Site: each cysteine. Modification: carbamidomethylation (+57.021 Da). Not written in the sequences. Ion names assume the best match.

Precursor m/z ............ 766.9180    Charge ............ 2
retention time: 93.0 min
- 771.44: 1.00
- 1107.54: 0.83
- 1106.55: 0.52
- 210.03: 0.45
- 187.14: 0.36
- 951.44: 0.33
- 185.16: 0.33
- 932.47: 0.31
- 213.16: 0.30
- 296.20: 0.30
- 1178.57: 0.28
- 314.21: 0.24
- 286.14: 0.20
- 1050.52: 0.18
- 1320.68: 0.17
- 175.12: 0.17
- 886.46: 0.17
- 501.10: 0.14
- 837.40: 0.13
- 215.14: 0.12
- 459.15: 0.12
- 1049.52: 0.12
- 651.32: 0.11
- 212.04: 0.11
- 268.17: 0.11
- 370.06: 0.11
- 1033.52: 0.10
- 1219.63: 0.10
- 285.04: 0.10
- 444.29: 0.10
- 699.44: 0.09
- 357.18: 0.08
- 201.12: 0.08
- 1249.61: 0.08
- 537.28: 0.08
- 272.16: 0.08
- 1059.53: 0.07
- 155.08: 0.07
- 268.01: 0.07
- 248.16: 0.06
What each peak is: y1 = 175.12, y4 = 444.29, y7 = 771.44, y8 = 886.46, y9 = 1049.52, y10 = 1106.55, y11 = 1219.63, y12 = 1320.68, b2 = 213.16, b3 = 314.21, b3-H2O = 296.20, a2 = 185.16, internal TI-CO = 187.14, internal VT = 201.12, internal TI = 215.14, internal TIG = 272.16
Match: IVTIGYDPTEGVIR (confidence 99%)
Calculated monoisotopic mass: 1531.8246 Da; Explained intensity: 50%; Backbone bonds with an ion: 8 of 13; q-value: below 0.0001; Source protein: Capsular polysaccharide export inner-membrane protein, BexC/CtrB/KpsE family (kpsE, Q5LUV4); Residues: 148-161; Protein's organism: Ruegeria pomeroyi; Observed mass: 1531.821 Da
Probable co-eluting peptide: GDLAAGVNWNGASFR, 2+, precursor 767.87. Ions: b3 = 286.14, b4 = 357.18, y5 = 537.28, y6 = 651.32, y7 = 837.40, y8 = 951.44, y11 = 1178.57, y12 = 1249.61

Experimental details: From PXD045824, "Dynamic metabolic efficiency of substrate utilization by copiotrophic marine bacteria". Organisms in this study: Alteromonas macleodii and Ruegeria pomeroyi DSS-3. Sample conditions: strain: DSS-3; material: cells; medium: glucose + acetate. Digestion of the proteins employed trypsin. These spectra were measured on Orbitrap Fusion.